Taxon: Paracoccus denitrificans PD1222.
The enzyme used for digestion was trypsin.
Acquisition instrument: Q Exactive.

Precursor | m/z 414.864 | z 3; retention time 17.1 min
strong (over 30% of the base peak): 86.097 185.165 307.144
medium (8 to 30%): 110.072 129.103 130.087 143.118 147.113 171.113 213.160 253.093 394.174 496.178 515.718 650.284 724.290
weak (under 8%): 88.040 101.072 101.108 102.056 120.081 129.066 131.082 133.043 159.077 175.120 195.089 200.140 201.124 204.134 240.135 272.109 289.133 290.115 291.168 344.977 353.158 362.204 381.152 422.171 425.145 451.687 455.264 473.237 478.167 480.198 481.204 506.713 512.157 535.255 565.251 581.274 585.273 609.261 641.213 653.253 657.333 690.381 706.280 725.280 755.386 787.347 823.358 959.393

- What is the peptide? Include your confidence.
  LVAGDHDIDC(+57.02)K
Match confidence: almost certain

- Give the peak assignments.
  * 147.113 = y1
* 307.144 = y2
* 422.171 = y3
* 535.255 = y4
* 650.284 = y5
* 787.347 = y6
* 394.174 = y6++
* 451.687 = y7++
* 959.393 = y8
* 480.198 = y8++
* 515.718 = y9++
* 565.251 = y10++
* 213.160 = b2
* 129.103 = y1-H2O
* 130.087 = y1-NH3
* 289.133 = y2-H2O
* 290.115 = y2-NH3
* 506.713 = y9-H2O++
* 185.165 = a2
* 101.072 = AG-CO internal
* 129.066 = AG internal
* 143.118 = VA-CO internal
* 171.113 = VA internal
* 253.093 = DH internal
* 381.152 = AGDH internal
* 425.145 = GDHD internal
* 481.204 = DHDI internal
* 86.097 = imm L/I
* 88.040 = imm D
* 101.108 = imm K
* 110.072 = imm H
* 133.043 = imm C(cam)

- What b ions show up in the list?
  b2.

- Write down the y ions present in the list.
  y1, y2, y3, y4, y5, y6, y7, y8, y9 and y10.

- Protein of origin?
  Alkylphosphonate utilization operon protein PhnA (Pden_4739, A1BBA6), residues 85 to 95.

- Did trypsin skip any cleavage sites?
  No site was missed.